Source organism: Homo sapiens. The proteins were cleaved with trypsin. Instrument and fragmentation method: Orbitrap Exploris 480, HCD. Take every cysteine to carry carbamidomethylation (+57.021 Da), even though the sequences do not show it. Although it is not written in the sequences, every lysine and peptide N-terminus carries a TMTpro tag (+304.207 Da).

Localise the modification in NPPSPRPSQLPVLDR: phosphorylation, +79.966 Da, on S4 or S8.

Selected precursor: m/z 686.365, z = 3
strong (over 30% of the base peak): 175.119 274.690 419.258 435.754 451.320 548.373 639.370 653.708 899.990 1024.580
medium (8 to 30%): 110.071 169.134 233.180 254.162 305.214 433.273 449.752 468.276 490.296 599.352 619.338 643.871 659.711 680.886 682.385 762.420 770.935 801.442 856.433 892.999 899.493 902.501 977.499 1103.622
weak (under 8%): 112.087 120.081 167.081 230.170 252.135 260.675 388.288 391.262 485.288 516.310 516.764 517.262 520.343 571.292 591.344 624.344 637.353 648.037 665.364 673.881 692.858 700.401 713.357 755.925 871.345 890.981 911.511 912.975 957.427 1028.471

With the modification at S4, the peptide reads NPPS(ph)PRPSQLPVLDR. S4, not S8, is consistent with b6^2 at 517.262, y11^2 at 639.370 and y9 at 1024.580.

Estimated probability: 99%
Peak labels: {"y1": 175.119, "y5": 599.352, "y9": 1024.580, "y11^2": 639.370, "b1": 419.258, "b2": 516.310, "b6^2": 517.262, "y12-H3PO4^2": 673.881, "y14-H3PO4^2": 770.935, "b4-H3PO4": 682.385, "b6-H3PO4^2": 468.276, "b9-H3PO4^2": 624.344, "b10-H3PO4^2": 680.886, "b14-H3PO4^2": 892.999, "a1": 391.262, "p-H3PO4^3": 653.708, "internal PR": 254.162, "imm(R-NH3)": 112.087, "intact tag": 305.214}